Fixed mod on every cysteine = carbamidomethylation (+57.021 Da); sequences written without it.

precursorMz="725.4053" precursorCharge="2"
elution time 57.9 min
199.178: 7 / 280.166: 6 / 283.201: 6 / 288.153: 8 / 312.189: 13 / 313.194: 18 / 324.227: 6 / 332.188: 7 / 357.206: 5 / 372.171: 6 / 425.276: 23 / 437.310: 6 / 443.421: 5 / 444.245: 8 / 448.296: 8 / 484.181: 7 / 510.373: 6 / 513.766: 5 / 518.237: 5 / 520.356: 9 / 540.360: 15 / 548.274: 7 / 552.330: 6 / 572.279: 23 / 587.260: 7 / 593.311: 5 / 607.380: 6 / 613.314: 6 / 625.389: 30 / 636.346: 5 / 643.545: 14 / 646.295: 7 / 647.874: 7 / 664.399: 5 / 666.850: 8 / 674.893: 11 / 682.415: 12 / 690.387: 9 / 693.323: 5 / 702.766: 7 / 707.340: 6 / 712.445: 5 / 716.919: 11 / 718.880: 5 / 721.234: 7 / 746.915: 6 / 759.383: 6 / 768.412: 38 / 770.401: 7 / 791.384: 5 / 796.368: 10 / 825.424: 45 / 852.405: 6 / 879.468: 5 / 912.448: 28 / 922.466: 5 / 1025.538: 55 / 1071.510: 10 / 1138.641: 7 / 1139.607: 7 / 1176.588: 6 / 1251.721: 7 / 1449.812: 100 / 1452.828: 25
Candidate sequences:
  TPLIISGPVPQGDR (99%)
PTMs: none
Calculated monoisotopic mass: 1448.7987 Da
Precursor error: -1.8 ppm
Share of listed intensity explained: 55%
Bonds covered: 8 of 13
Protein match: Protein translocase subunit SecA (secA, A0A1M5JL05)
Residues: 312-325
Neutral mass: 1448.796 Da
Explained peaks: 312.189 is b3, 324.227 is PLI internal, 425.276 is b4, 437.310 is PLII internal, 520.356 is b5-18, 572.279 is y5, 607.380 is b6-18, 625.389 is b6, 664.399 is b7-18, 674.893 is y13^2+, 682.415 is b7, 768.412 is y7, 825.424 is y8, 912.448 is y9, 1025.538 is y10, 1138.641 is y11, 1251.721 is y12, 1449.812 is p

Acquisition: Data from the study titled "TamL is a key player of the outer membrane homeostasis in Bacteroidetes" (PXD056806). Sample species: Flavobacterium johnsoniae. Recorded for this sample: medium: CYE medium. Protease: trypsin. Data were collected on timsTOF Pro.